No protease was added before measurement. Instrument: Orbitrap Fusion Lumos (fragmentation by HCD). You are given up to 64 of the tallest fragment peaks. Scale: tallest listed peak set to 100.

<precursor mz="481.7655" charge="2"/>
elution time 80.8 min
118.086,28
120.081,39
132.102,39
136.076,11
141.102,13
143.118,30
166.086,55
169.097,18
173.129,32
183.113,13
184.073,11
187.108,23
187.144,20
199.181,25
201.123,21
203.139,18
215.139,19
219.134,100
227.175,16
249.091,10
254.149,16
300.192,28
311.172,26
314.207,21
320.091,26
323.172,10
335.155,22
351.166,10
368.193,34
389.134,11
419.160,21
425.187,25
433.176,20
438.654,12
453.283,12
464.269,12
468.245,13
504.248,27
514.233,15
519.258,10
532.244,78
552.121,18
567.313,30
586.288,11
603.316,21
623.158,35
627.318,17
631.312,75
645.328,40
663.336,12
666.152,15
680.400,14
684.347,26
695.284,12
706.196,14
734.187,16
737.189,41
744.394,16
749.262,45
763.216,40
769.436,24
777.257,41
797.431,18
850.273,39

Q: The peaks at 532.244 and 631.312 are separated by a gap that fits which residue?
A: Spacing 99.068 -> valine (V), residue mass 99.068.

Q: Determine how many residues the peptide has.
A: Peptide length = 9 residues.

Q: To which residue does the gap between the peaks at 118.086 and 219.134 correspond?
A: The separation is 101.048, consistent with threonine (T) at residue mass 101.048.

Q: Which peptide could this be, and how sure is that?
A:
1. VM(+15.99)GDLVLTV 95%

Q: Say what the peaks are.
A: y1 118.086, y2 219.134, b4 419.160, b5 532.244, b6 631.312, b7 744.394, y2-H2O 201.123, y3-H2O 314.207, b2-CH4SO 183.113, b5-CH4SO 468.245, b5-H2O 514.233, b6-CH4SO 567.313, b7-CH4SO 680.400, a5 504.248, a6 603.316, internal M(+15.99)GD 320.091, internal M(+15.99)GDL 433.176

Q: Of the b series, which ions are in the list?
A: b4, b5, b6 and b7.